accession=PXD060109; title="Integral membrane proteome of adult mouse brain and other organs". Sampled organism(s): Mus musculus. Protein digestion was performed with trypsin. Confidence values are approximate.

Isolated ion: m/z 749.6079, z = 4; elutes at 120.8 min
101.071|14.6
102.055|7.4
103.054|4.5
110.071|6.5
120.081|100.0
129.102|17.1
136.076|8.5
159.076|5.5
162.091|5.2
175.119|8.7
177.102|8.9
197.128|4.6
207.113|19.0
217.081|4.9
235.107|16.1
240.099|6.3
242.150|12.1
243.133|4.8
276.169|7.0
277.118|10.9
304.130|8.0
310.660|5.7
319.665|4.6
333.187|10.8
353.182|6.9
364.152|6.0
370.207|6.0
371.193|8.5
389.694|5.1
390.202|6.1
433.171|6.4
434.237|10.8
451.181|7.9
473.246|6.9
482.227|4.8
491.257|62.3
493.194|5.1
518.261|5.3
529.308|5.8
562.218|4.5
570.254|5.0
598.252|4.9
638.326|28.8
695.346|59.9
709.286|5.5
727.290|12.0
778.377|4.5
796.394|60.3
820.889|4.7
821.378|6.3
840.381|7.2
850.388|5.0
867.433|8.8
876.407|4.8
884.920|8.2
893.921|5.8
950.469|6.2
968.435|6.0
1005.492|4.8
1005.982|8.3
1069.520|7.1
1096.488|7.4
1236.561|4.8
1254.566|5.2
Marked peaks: [(175.119, "y1"), (276.169, "y2"), (333.187, "y3"), (434.237, "y4"), (491.257, "y5"), (638.326, "y6"), (319.665, "y6²⁺"), (695.346, "y7"), (796.394, "y8"), (867.433, "y9"), (1254.566, "y13"), (893.921, "y17²⁺"), (950.469, "y18²⁺"), (235.107, "b2"), (451.181, "b4"), (598.252, "b5"), (727.290, "b6"), (840.381, "b7"), (968.435, "b8"), (1096.488, "b9"), (473.246, "y5-H2O"), (310.660, "y6-H2O²⁺"), (778.377, "y8-H2O"), (389.694, "y8-H2O²⁺"), (1236.561, "y13-H2O"), (820.889, "y16-NH3²⁺"), (884.920, "y17-H2O²⁺"), (1005.492, "y19-H2O²⁺"), (1005.982, "y19-NH3²⁺"), (1069.520, "y20-H2O²⁺"), (304.130, "b3-H2O"), (433.171, "b4-H2O"), (709.286, "b6-H2O"), (207.113, "a2"), (570.254, "a5"), (159.076, "int(SA)"), (217.081, "int(SE)"), (242.150, "int(LQ)"), (243.133, "int(EL)"), (277.118, "int(EF)"), (353.182, "int(ELQ-H2O)"), (364.152, "int(SEF)"), (370.207, "int(LQQ)"), (371.193, "int(ELQ)"), (390.202, "int(FEL)"), (493.194, "int(SEFE)"), (518.261, "int(FELQ)"), (101.071, "immonium Q"), (102.055, "immonium E"), (120.081, "immonium F")]
Peptide candidates:
  FSSEFELQQLEQFKADNSATGFGTGTR, probability 0.99
Formula: C131H195N35O46
Monoisotopic mass: 2994.3995 Da
Precursor mass error: +1.0 ppm
Explained intensity: 87%
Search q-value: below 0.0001
Observed mass: 2994.402 Da